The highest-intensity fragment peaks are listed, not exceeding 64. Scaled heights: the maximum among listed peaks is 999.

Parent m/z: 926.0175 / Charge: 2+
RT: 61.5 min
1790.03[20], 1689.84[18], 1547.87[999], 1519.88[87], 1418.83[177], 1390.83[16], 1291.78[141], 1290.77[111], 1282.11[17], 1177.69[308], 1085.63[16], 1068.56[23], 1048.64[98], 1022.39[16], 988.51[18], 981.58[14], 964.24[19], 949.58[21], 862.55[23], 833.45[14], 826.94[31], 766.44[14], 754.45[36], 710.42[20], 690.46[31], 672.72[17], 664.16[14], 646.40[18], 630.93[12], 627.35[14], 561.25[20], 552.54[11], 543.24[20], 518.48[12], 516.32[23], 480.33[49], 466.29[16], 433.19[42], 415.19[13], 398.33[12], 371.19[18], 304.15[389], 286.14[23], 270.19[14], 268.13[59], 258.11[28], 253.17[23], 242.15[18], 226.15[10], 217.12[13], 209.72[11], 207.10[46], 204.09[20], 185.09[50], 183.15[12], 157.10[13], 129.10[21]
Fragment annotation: 207.10 -> y2 +ST | 304.15 -> y3 +P | 433.19 -> y4 +E | 561.25 -> y5 +Q | 270.19 -> b2 +LR | 480.33 -> b4 +PI | 690.46 -> b6 +PI | 862.55 -> b8 +TA | 949.58 -> b9 +S | 1048.64 -> b10 +V | 1177.69 -> b11 +E | 1290.77 -> b12 +I | 1418.83 -> b13 +Q | 1547.87 -> b14 +E | 286.14 -> y3-H2O | 415.19 -> y4-H2O | 543.24 -> y5-H2O | 253.17 -> b2-NH3 | 466.29 -> b9-H2O++ | 1390.83 -> a13 | 1519.88 -> a14 | 157.10 -> int PS-CO | 185.09 -> int PS | 242.15 -> int IQ | 258.11 -> int QE | 371.19 -> int EIQ | 1291.78 -> b12 M+1
Top candidate: LRPIPITASVEIQEPST
Assignment confidence: 0.99
Alternatives: none in contention
Precursor error: +3.0 ppm | Share of listed intensity explained: 83% | Precursor neutral mass: 1850.020 Da | Residues the ladder does not order: L1-R2, P3-I4, P5-I6, T7-A8, S16-T17

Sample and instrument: The sample material stems from Bos taurus. Cell lysis, BoLA-I depletion then BoLA-DR immunoaffinity capture (ILA-21), acid elution, RP-HPLC fractionation with odd/even pooling; nanoLC-MS/MS on PepMap C18, HCD top20 on Orbitrap Fusion Lumos or Q Exactive HF-X. No protease was used to prepare these peptides.